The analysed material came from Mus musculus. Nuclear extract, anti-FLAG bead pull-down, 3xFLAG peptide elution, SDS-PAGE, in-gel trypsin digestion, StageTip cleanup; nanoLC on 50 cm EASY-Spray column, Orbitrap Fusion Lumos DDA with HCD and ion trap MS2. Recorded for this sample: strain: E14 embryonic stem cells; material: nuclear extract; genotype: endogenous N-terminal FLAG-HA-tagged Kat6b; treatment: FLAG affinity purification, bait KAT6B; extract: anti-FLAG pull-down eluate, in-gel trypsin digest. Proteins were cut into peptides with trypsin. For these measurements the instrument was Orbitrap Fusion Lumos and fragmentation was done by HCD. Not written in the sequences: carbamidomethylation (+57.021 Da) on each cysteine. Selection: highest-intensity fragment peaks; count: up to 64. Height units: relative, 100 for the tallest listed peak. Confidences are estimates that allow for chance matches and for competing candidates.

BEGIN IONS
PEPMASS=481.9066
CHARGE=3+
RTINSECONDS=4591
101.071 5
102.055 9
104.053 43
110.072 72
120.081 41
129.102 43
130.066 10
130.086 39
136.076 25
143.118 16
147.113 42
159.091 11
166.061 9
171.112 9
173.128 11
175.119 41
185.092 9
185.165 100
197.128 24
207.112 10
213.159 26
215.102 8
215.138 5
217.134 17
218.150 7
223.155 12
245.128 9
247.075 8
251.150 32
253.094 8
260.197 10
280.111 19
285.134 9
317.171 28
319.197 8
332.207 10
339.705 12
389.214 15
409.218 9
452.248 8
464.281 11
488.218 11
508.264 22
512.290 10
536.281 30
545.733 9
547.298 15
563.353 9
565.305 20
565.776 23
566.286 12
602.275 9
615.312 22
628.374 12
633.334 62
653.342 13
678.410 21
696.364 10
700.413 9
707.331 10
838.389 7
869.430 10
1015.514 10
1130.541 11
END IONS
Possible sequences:
  HLVGGTMDPFVDR - 99%
Modifications: none
Elemental formula: C63H98N18O19S
Calculated mass: 1442.6976 Da
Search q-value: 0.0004
Species: Mus musculus
Observed mass: 1442.698 Da
Labelled peaks: [(175.119, "y1"), (389.214, "y3"), (536.281, "y4"), (633.334, "y5"), (317.171, "y5^2+"), (251.150, "b2"), (565.305, "b6"), (332.207, "b3-18"), (547.298, "b6-18"), (223.155, "a2"), (104.053, "immonium M"), (110.072, "immonium H"), (120.081, "immonium F")]